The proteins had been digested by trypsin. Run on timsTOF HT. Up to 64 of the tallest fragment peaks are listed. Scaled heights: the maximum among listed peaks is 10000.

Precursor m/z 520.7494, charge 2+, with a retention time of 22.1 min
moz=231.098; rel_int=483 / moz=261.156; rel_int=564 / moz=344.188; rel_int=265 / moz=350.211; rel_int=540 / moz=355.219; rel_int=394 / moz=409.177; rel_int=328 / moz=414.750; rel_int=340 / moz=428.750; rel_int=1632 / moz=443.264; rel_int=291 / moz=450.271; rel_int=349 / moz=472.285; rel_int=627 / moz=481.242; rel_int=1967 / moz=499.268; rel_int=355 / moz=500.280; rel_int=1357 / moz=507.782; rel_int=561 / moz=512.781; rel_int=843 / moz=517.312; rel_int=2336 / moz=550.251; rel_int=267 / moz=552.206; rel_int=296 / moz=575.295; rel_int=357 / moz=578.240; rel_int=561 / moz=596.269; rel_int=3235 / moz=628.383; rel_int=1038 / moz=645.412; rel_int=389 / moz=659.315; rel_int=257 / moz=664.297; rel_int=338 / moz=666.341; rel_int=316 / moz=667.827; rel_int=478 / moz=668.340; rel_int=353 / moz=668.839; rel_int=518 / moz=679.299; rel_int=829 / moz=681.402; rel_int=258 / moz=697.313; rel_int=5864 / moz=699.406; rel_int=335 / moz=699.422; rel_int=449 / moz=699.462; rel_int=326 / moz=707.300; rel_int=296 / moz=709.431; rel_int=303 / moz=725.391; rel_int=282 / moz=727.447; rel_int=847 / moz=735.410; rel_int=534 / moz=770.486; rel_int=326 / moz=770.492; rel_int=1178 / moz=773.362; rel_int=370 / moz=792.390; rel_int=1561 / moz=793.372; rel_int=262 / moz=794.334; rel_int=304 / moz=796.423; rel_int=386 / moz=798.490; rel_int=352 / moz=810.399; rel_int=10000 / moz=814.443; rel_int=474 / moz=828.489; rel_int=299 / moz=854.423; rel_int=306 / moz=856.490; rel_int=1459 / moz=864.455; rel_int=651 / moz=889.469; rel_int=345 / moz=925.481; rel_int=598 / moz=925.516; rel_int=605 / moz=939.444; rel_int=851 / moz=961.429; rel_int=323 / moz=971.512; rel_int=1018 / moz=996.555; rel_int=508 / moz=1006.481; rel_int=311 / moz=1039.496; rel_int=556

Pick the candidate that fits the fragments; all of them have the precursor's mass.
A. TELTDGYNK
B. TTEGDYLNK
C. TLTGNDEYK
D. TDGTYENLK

A fits best. Matched fragment ions of the b and y series: 7 for A, 2 for B, 1 for C and 2 for D.

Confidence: 99%
Peak annotations: 261.156 [y2]; 481.242 [y4]; 596.269 [y5]; 697.313 [y6]; 810.399 [y7]; 939.444 [y8]; 231.098 [b2]; 679.299 [y6-H2O]; 792.390 [y7-H2O]; 793.372 [y7-NH3]